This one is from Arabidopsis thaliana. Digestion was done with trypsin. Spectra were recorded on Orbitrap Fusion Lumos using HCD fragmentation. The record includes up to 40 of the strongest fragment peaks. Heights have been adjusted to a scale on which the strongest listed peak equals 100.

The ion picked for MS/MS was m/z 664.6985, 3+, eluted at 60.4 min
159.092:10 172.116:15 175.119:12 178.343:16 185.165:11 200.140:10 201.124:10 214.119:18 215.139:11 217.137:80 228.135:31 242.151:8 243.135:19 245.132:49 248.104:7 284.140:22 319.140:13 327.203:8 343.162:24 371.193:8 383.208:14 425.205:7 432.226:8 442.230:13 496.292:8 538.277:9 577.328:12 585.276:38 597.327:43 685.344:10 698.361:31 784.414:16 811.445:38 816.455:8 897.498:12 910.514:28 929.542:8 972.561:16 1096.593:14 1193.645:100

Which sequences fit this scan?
{"MLVNLDIPWVILGHSER": "99%"}

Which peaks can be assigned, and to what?
  1193.645 y10
  217.137 a2
  245.132 b2
  597.327 y10 2+
  811.445 y7
  585.276 y5
  228.135 int. NL
  698.361 y6
  910.514 y8
  343.162 int. NLD
  284.140 y5-H2O 2+
  214.119 int. VN
  383.208 int. PWV
  1096.593 y9
  442.230 int. VNLD
  175.119 y1
  200.140 int. NL-CO
  159.092 immonium W
  327.203 int. LVN
  496.292 int. IPWV

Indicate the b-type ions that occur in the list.
b2.

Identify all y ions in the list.
y1, y5, y6, y7, y8, y9 and y10.